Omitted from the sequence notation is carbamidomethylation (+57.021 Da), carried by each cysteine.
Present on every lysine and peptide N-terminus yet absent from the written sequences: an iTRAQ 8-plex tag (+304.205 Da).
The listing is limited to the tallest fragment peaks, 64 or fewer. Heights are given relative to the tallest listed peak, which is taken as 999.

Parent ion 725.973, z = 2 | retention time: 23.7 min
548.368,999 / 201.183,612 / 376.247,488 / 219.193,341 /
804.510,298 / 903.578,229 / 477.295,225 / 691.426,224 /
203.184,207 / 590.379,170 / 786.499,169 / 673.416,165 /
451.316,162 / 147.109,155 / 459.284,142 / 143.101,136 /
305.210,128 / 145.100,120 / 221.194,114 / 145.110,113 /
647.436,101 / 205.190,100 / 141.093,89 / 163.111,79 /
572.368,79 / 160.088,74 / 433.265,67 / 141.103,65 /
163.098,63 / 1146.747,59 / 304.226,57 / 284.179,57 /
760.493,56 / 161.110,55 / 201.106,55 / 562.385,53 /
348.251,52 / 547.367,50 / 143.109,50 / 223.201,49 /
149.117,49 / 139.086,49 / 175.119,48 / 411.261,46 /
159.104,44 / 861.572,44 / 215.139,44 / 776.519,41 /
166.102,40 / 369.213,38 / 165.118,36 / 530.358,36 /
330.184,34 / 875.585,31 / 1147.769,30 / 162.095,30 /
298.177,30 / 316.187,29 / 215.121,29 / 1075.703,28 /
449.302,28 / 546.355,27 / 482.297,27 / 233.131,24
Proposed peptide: ATITLVPK
ID confidence: 99%
Protein match: Trigger factor (tig, B0JL93)
Taxon: Microcystis aeruginosa
Precursor neutral mass: 1449.931 Da
Order not shown by the fragments: none
What each peak is:
y1: 451.32
y2: 548.37
y3: 647.44
y5: 861.57
y7: 1075.70
b1: 376.25
b2: 477.30
b3: 590.38
b4: 691.43
b5: 804.51
b6: 903.58
y2-H2O: 530.36
b2-H2O: 459.28
b3-H2O: 572.37
b4-H2O: 673.42
b5-H2O: 786.50
a1: 348.25
a2: 449.30
a3: 562.39
a5: 776.52
a6: 875.59
internal-TI: 215.14
internal-TIT-H2O: 298.18
internal-TIT: 316.19
internal-TLVP: 411.26
intact tag: 305.21

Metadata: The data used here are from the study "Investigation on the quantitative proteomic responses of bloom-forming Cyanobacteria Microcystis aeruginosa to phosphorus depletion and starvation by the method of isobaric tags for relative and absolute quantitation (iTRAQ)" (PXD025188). This one is from Microcystis aeruginosa. Sample conditions: strain: FACHB-905; material: cells; medium: BG-11 with varied phosphorus; time: 7 days; mixed conditions: phosphorus 5.4 mg/L (2 replicates), 0.054 mg/L (3 replicates), 0 mg/L (3 replicates); fraction: SCX fraction 5. Peptides were produced with trypsin as the protease. Data were collected with HCD fragmentation on Q Exactive HF.